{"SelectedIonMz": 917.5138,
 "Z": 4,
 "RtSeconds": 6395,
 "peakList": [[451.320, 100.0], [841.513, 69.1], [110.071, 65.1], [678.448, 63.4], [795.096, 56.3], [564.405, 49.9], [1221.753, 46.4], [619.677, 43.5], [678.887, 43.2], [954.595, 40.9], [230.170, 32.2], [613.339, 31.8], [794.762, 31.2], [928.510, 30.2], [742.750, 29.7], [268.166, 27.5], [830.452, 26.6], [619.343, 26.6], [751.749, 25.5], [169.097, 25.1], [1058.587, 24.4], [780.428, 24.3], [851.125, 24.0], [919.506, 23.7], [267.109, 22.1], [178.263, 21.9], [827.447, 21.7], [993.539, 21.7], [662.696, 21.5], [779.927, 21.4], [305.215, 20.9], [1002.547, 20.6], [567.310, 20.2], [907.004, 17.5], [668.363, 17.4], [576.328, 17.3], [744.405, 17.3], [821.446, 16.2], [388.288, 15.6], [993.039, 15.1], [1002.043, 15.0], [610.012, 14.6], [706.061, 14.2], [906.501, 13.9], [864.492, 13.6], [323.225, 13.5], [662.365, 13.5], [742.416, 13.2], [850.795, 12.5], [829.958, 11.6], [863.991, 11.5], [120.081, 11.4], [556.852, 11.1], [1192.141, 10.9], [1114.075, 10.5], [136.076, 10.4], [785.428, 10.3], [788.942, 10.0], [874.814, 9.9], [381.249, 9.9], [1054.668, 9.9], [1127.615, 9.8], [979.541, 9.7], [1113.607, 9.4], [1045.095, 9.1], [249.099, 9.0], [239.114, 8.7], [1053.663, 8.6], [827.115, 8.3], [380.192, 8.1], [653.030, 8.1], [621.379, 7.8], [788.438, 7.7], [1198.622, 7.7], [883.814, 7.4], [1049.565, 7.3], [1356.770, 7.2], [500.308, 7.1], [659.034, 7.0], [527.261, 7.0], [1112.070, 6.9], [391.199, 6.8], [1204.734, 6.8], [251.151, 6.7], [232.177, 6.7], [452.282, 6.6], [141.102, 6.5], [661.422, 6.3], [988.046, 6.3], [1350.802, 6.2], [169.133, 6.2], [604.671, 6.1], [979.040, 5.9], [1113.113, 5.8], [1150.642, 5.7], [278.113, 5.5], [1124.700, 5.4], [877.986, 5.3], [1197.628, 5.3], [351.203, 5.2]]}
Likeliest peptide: [+304.2071]-FDK[+304.2071]IEDMAM[+15.9949]LTFLHEPAVLYNLK[+304.2071] 0.98
Modified residues: a TMTpro tag on the N-terminus, a TMTpro tag on K3, oxidation on M9 and a TMTpro tag on K23
Explained intensity: 42%
Bond coverage: 17 of 22
Observed mass: 3666.026 Da
Stretches of unproven order: M9-H14
What each peak is: imm(H) (110.071) | imm(F) (120.081) | imm(Y) (136.076) | PAV internal (268.166) | intact tag (305.215) | LHE internal (380.192) | PAVL internal (381.249) | LYN internal (391.199) | y1 (451.320) | b1 (452.282) | b3(2+) (500.308) | FLHE internal (527.261) | b4(2+) (556.852) | y2 (564.405) | b2 (567.310) | b5(2+) (621.379) | y3-NH3 (661.422) | y3 (678.448) | b6(2+) (678.887) | b7(2+) (744.405) | b8(2+) (779.927) | b8(2+) isotope (780.428) | y4 (841.513) | y5 (954.595) | y6 (1053.663) | y6 isotope (1054.668) | y7 (1124.700) | y8-NH3 (1204.734) | y8 (1221.753) | y9 (1350.802) | b6 (1356.770)

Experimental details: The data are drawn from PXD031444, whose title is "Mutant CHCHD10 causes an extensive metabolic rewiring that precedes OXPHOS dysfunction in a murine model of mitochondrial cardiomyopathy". In terms of species, the sample is from Mus musculus. Recorded for this sample: material: heart. Protease for the digest: trypsin. Instrument used: Orbitrap Fusion Lumos. Fragmentation used: HCD.